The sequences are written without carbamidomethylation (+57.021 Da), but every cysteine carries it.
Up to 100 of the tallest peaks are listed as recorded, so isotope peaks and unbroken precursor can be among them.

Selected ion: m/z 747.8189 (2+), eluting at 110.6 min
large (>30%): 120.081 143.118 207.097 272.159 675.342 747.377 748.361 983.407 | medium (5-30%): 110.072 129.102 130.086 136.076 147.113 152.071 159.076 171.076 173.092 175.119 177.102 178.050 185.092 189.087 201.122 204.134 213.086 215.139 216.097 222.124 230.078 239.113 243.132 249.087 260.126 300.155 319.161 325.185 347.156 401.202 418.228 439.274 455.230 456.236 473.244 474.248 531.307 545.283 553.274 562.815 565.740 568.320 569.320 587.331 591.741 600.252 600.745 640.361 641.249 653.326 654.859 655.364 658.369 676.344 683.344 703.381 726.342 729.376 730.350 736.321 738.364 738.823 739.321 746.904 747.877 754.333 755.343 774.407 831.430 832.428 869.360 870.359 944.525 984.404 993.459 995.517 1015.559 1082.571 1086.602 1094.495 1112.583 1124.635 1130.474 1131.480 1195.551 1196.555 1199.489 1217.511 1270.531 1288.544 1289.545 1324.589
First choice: HTDATDIDNFSATS
ID confidence: near certain
Mods: none; Chemical formula: C61H91N17O27; Theoretical neutral mass: 1493.6270 Da; Precursor error: -2.5 ppm; Intensity explained: 29%; Cleavages seen: 8 of 13; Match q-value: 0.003; Measured neutral mass: 1493.623 Da; Termini: one end was not made by the enzyme
Peak labels:
  120.08 F immonium
  983.41 b9
  207.10 y2
  754.33 b7
  641.25 b6
  869.36 b8
  1130.47 b10
  984.40 b9 iso1
  260.13 y3-18
  189.09 y2-18
  738.82 precursor-18^2
  110.07 H immonium
  565.74 b10^2
  600.25 b11-18^2
  1288.54 b12
  1199.49 b11-18
  347.16 y4-18
  739.32 precursor-18^2 iso1
  1217.51 b11
  1289.55 b12 iso1
  1270.53 b12-18
  600.75 b11-17^2
  239.11 b2
  736.32 b7-18
  401.20 internal ATDI
  870.36 b8 iso1
  1131.48 b10 iso1
  726.34 a7

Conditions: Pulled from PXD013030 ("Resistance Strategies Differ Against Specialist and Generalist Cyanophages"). For digestion, trypsin was used. Acquired on Q Exactive with HCD.